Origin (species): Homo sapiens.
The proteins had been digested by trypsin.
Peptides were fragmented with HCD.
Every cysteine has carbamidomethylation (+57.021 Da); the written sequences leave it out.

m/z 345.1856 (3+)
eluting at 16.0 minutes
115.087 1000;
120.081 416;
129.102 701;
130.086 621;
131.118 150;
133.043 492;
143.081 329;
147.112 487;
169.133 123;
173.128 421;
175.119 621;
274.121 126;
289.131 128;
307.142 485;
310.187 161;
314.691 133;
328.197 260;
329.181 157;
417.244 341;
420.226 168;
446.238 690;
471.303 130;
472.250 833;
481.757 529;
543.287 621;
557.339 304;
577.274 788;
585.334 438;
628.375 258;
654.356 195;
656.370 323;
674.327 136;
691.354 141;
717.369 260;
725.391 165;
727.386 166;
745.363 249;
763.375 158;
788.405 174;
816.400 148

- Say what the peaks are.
    115.087 a2
  129.102 y1-H2O
  130.086 y1-NH3
  133.043 imm. C(cam)
  143.081 b2
  147.112 y1
  289.131 y2-H2O
  307.142 y2
  420.226 y3
  446.238 y7^2
  472.250 internal SIRD
  481.757 y8^2
  674.327 y5-NH3
  691.354 y5

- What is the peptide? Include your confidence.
  AASIRDICK 0.99

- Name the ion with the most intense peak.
  What appears at m/z 115.087 is a2, namely the first 2 residues (AA), charge 1+, minus CO.